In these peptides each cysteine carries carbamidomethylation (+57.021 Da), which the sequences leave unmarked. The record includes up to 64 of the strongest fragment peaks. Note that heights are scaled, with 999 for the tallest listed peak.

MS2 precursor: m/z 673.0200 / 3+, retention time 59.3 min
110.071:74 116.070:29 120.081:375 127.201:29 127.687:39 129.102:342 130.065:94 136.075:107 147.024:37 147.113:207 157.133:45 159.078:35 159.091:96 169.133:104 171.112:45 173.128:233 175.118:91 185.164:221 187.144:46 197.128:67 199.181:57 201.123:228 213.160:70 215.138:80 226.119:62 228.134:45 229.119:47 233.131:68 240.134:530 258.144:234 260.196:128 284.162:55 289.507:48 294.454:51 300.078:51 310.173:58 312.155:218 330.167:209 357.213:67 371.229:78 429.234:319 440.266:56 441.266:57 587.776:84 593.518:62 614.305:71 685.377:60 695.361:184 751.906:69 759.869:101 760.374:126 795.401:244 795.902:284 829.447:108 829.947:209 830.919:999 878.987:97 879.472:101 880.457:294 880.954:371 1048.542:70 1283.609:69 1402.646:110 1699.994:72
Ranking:
  GSLVAAEWRPEEGFVELK (probable)
Molecular formula: C92H141N23O28
Monoisotopic mass: 2016.0316 Da
Explained intensity: 50%
Protein match: tRNA-splicing endonuclease subunit Sen54 (TSEN54, Q7Z6J9)
Protein positions: 75-92
Precursor neutral mass: 2016.038 Da
Explained peaks: [(147.113, "y1"), (260.196, "y2"), (695.361, "y11++"), (795.401, "y13++"), (830.919, "y14++"), (880.457, "y15++"), (258.144, "b3"), (357.213, "b4"), (129.102, "y1-H2O"), (371.229, "y3-H2O"), (240.134, "b3-H2O"), (120.081, "imm(F)"), (159.091, "imm(W)"), (795.902, "y13++ iso1"), (880.954, "y15++ iso1")]

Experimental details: The biological source of the sample is Homo sapiens. Note that fragmentation was by HCD.